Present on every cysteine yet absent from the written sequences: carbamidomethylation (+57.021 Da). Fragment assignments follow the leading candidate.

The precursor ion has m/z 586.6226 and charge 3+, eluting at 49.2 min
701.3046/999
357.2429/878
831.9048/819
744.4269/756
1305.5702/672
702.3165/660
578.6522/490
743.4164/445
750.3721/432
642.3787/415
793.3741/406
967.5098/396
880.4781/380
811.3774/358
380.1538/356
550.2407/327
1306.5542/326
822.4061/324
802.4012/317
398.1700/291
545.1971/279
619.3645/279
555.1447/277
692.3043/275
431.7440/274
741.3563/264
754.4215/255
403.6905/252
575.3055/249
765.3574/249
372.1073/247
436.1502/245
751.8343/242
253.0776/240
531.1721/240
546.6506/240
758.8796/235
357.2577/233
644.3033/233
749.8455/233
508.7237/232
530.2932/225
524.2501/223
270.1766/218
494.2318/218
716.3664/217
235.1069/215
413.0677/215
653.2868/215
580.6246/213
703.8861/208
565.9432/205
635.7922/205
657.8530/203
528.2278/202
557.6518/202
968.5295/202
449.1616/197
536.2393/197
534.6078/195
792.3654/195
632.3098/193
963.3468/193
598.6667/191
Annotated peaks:
ion	m/z
y3	357.2429
y6	642.3787
y7	743.4164
y8	880.4781
y9	967.5098
y12²⁺	657.8530
y14²⁺	758.8796
y15²⁺	802.4012
b14²⁺	701.3046
b15²⁺	749.8455
y8-H2O²⁺	431.7440
y11-H2O²⁺	575.3055
y14-NH3²⁺	750.3721
y15-H2O²⁺	793.3741
y16-NH3²⁺	822.4061
b14-H2O²⁺	692.3043
precursor-H2O³⁺	580.6246
Peptide call: PGSSDFSLSHTLGDPIK
ID confidence: 99%
Modifications: none
Formula: C77H120N20O27
Mass error: -9.8 ppm
Explained intensity: 33%
Bond coverage: 9 of 16
Observed mass: 1756.846 Da

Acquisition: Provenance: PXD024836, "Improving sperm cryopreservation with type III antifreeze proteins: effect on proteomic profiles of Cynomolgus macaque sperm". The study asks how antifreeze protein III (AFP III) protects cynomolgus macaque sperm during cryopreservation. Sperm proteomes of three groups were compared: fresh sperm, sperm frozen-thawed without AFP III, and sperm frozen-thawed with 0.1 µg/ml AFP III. Recorded for this sample: organism: Macaca fascicularis; material: sperm. Proteins were digested with trypsin. MS used: timsTOF Pro.